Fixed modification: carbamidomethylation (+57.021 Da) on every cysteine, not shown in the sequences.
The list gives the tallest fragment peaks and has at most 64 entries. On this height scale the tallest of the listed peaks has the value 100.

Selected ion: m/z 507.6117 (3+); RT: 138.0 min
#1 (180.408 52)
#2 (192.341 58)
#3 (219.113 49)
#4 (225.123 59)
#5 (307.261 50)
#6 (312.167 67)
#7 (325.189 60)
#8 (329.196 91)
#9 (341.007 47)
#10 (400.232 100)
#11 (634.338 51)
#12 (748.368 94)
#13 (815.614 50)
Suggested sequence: FAALSALVNSFAPGR
Chance of being right: 0.90
Other candidates: none
Precursor error: -0.9 ppm
Matched intensity: 55%
Protein match: Aminopeptidase N (pepN, Q1LQ14)
Position in protein: 733-747
Protein's organism: Cupriavidus metallidurans
Peaks accounted for:
329.196 y3+
400.232 y4+
634.338 y6+
748.368 y7+
219.113 b2+
312.167 y3-NH3+

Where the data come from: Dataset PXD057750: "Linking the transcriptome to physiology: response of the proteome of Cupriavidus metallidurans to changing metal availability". The sample comes from Cupriavidus metallidurans CH34. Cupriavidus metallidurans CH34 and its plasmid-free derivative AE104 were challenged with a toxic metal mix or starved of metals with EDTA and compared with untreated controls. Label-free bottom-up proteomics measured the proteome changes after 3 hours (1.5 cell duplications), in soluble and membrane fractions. Sample conditions: medium: Tris-buffered mineral salt medium with sodium gluconate. Enzyme used for proteolysis: trypsin. Acquisition: HCD on Orbitrap Exploris 480.